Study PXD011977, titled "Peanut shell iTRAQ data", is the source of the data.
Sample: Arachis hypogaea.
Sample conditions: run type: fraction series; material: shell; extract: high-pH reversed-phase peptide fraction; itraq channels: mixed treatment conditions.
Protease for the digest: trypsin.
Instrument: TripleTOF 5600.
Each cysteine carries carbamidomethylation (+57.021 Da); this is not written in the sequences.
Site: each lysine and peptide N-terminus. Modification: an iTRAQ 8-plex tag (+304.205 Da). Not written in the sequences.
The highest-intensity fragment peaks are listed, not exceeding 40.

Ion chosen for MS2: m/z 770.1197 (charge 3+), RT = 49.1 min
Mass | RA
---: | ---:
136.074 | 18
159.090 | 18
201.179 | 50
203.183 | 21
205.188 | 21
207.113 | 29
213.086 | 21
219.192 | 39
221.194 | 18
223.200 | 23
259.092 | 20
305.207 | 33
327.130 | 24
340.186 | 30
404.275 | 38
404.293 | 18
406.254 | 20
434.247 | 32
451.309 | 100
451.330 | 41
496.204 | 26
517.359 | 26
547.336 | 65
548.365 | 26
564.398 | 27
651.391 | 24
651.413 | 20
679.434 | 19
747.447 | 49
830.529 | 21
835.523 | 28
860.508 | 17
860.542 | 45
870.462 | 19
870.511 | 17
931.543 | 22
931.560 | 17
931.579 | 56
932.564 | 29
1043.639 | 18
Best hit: VLTELAIDGVASGVDIK, 99%
Theoretical neutral mass: 2307.3511 Da | Intensity explained: 36% | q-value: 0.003 | Protein match: FAD dependent oxidoreductase domain-containing protein (Ahy_B08g089678, A0A444XYK1) | Protein positions: 453-469 | Residues whose order the peaks leave open: T3-E4, I7-S12, G13-V14
Ions assigned:
mz,ion
305.207,whole tag
404.275,b(1)
451.309,y(1)
517.359,b(2)
564.398,y(2)
679.434,y(3)
747.447,b(4)
835.523,y(5)
860.542,b(5)
931.579,b(6)